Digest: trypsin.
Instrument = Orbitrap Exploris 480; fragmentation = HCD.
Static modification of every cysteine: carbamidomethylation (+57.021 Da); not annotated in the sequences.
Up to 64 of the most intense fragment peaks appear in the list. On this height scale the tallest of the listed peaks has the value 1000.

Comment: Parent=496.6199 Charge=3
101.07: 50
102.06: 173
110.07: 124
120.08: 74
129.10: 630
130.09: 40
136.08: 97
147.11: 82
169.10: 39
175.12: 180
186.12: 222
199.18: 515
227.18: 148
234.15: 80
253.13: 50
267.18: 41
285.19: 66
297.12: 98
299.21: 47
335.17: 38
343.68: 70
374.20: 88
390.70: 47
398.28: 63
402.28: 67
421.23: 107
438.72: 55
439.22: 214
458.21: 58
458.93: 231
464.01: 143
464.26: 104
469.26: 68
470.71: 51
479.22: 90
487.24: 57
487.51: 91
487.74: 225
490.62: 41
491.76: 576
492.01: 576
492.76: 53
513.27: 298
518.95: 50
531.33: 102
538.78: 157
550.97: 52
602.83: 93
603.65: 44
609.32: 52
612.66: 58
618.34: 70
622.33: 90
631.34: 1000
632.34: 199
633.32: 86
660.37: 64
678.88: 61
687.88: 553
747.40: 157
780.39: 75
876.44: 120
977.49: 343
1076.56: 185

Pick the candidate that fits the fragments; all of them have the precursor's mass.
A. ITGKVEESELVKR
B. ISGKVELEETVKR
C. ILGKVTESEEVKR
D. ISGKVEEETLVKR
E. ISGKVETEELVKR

Choose C, ILGKVTESEEVKR.

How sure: high, 99%
Assignments: 631.34 y11++ | 687.88 y12++ | 199.18 a2 | 977.49 y8 | 458.93 y12+++ | 186.12 internal GK | 1076.56 y9 | 175.12 y1 | 102.06 imm. E | 747.40 y6 | 538.78 y9++ | 227.18 b2 | 876.44 y7 | 421.23 y11+++ | 531.33 y4 | 602.83 y10++ | 622.33 y11-H2O++ | 374.20 y6++ | 402.28 y3 | 285.19 internal GKV | 660.37 y5 | 398.28 internal LGKV | 678.88 y12-H2O++ | 438.72 y7++ | 299.21 internal LGK | 490.62 precursor-H2O+++